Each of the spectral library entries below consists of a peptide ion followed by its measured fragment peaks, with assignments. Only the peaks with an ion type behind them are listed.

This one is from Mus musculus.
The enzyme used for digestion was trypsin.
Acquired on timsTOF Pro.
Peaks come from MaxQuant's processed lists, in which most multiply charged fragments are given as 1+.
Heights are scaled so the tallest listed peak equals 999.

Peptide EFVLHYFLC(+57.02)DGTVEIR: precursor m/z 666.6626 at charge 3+
```text
m/z 249.124 intensidad 97 a2
m/z 400.217 intensidad 70 y3-NH3
m/z 475.225 intensidad 63 y8^2
m/z 516.312 intensidad 465 y4
m/z 600.339 intensidad 116 y5-NH3
m/z 605.283 intensidad 84 b9^2
m/z 608.314 intensidad 144 b5-H2O
m/z 617.365 intensidad 201 y5
m/z 674.382 intensidad 499 y6
m/z 755.361 intensidad 212 y12^2
m/z 771.391 intensidad 702 b6-H2O
m/z 789.408 intensidad 999 b6
m/z 861.444 intensidad 123 y14^2
m/z 918.446 intensidad 537 b7-H2O
m/z 931.442 intensidad 95 y8-H2O
m/z 936.471 intensidad 150 b7
m/z 949.445 intensidad 578 y8
m/z 1031.544 intensidad 88 b8-H2O
m/z 1049.558 intensidad 164 b8
m/z 1062.526 intensidad 100 y9
```
Conf.: 0.99

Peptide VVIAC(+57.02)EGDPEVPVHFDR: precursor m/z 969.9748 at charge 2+
```text
m/z 474.203 intensidad 42 int IAC(+57.02)E
m/z 543.297 intensidad 28 b5
m/z 574.269 intensidad 154 y4
m/z 659.349 intensidad 24 int PEVPVH
m/z 672.330 intensidad 61 b6
m/z 729.362 intensidad 39 b7
m/z 753.366 intensidad 26 y6-NH3
m/z 778.847 intensidad 78 y13^2
m/z 844.391 intensidad 204 b8
m/z 869.470 intensidad 28 y7
m/z 920.435 intensidad 54 y16^2
m/z 1070.480 intensidad 44 b10
m/z 1095.555 intensidad 678 y9
m/z 1267.628 intensidad 67 y11
m/z 1396.664 intensidad 48 y12
m/z 1556.659 intensidad 78 y13
m/z 1627.747 intensidad 113 y14
m/z 1740.799 intensidad 122 y15
m/z 1938.944 intensidad 999 prec
```
Conf.: 0.99

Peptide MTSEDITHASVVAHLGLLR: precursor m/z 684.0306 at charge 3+
```text
m/z 296.137 intensidad 222 int HAS
m/z 354.728 intensidad 213 y6^2
m/z 493.709 intensidad 219 b9^2
m/z 571.395 intensidad 412 y5
m/z 779.476 intensidad 320 y7
m/z 878.566 intensidad 787 y8
m/z 951.011 intensidad 222 y18-H2O^2
m/z 1064.652 intensidad 536 y10
m/z 1272.766 intensidad 818 y12
m/z 1373.809 intensidad 887 y13
m/z 1818.002 intensidad 929 y17
m/z 1919.039 intensidad 999 y18
```
Conf.: 0.99